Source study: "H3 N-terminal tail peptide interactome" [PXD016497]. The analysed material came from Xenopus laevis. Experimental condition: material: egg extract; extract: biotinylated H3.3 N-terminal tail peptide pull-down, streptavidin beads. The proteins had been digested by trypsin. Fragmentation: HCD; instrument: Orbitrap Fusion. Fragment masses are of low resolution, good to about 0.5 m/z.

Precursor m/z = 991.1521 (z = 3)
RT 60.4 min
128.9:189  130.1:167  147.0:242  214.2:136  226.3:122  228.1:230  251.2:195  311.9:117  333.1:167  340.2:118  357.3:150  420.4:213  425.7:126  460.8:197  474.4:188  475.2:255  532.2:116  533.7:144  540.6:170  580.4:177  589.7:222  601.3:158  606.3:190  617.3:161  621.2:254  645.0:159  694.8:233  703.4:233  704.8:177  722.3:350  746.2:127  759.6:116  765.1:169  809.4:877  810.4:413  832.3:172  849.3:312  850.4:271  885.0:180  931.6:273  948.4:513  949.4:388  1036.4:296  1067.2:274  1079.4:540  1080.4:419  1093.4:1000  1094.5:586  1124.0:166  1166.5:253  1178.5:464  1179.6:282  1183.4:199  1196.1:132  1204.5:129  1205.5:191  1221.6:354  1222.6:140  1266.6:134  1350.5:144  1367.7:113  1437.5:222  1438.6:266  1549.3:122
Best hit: LHQNLNEVMVNLESEQGNLSTNSSSVK
Assignment confidence: 99%
PTMs: none | Error: -0.3 ppm | Matched intensity: 61% | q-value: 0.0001 | Protein match: Myc box-dependent-interacting protein 1 (bin1.S, A0A8J1LVQ7) | Protein positions: 258-284 | Precursor neutral mass: 2970.434 Da
Assigned peaks:
128.9:189(n/a)  130.1:167(n/a)  147.0:242(y1)  214.2:136(n/a)  226.3:122(n/a)  228.1:230(y2-H2O)  251.2:195(b2)  311.9:117(n/a)  333.1:167(y3)  340.2:118(n/a)  357.3:150(n/a)  420.4:213(n/a)  425.7:126(n/a)  460.8:197(n/a)  474.4:188(n/a)  475.2:255(b4-H2O or b8(2+))  532.2:116(n/a)  533.7:144(n/a)  540.6:170(n/a)  580.4:177(n/a)  589.7:222(b10(2+))  601.3:158(n/a)  606.3:190(b5)  617.3:161(n/a)  621.2:254(y6)  645.0:159(n/a)  694.8:233(n/a)  703.4:233(b12(2+) or b6-NH3)  704.8:177(n/a)  722.3:350(y7)  746.2:127(n/a)  759.6:116(n/a)  765.1:169(n/a)  809.4:877(y8)  810.4:413(y8 M+1)  832.3:172(n/a)  849.3:312(b7)  850.4:271(n/a)  885.0:180(n/a)  931.6:273(n/a)  948.4:513(b8)  949.4:388(b8 M+1)  1036.4:296(y10)  1067.2:274(n/a)  1079.4:540(b9)  1080.4:419(b9 M+1)  1093.4:1000(y11)  1094.5:586(y11 M+1)  1124.0:166(n/a)  1166.5:253(n/a)  1178.5:464(b10)  1179.6:282(b10 M+1)  1183.4:199(y22(2+))  1196.1:132(n/a)  1204.5:129(y12-NH3)  1205.5:191(n/a)  1221.6:354(y12)  1222.6:140(y12 M+1)  1266.6:134(n/a)  1350.5:144(y13)  1367.7:113(n/a)  1437.5:222(y14)  1438.6:266(n/a)  1549.3:122(n/a)